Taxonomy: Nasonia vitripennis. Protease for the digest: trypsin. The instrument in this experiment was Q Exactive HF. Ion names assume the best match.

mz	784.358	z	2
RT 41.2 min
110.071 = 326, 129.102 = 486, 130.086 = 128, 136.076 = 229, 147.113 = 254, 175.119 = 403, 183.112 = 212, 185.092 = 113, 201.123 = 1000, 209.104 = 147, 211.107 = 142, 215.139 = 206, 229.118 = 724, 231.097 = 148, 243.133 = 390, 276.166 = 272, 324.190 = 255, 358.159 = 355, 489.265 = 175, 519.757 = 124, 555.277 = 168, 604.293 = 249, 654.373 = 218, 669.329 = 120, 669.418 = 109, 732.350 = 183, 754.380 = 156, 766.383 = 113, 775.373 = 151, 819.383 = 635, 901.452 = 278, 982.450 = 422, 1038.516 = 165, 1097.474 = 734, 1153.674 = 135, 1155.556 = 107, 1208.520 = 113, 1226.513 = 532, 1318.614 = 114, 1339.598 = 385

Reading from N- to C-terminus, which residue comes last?
K (lysine).

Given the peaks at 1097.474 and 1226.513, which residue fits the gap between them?
The separation is 129.039, consistent with glutamate (E) at residue mass 129.043.

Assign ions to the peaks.
| m/z | ion |
|---|---|
| 147.113 | y1 |
| 489.265 | y4 |
| 604.293 | y5 |
| 732.350 | y6 |
| 819.383 | y7 |
| 982.450 | y8 |
| 1097.474 | y9 |
| 1226.513 | y10 |
| 1339.598 | y11 |
| 229.118 | b2 |
| 129.102 | y1-18 |
| 130.086 | y1-17 |
| 211.107 | b2-18 |
| 324.190 | b3-18 |
| 201.123 | a2 |
| 215.139 | internal LE-28 |
| 243.133 | internal LE |
| 358.159 | internal LED |
| 136.076 | imm. Y |

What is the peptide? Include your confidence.
EVLEDYSQDNEVK (99%)